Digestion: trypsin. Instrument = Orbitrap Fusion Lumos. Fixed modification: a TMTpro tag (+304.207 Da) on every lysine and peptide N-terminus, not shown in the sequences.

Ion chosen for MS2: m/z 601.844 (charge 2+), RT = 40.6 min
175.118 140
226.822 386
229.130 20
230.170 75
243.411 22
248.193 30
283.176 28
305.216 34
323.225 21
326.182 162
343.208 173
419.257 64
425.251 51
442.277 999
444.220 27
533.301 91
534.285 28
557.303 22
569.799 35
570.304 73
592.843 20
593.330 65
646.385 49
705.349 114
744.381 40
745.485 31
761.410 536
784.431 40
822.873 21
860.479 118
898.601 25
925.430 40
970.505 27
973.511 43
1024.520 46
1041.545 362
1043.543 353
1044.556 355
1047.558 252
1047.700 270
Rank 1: NNIDVPAR (99%)
Formula: C45[13C]7H88N14[15N]2O16
Share of listed intensity explained: 50%
Stretches of unproven order: P6-A7
Peak labels: y4 at 442.277, b4 at 761.410, y3 at 343.208, y3-NH3 at 326.182, y1 at 175.118, b5 at 860.479, b2 at 533.301, precursor-NH3^2 at 593.330, b1 at 419.257, y4-NH3 at 425.251, b3 at 646.385, b4-NH3 at 744.381, y7 at 784.431, intact tag at 305.216, y5 at 557.303, precursor-H2O^2 at 592.843, y2-NH3 at 229.130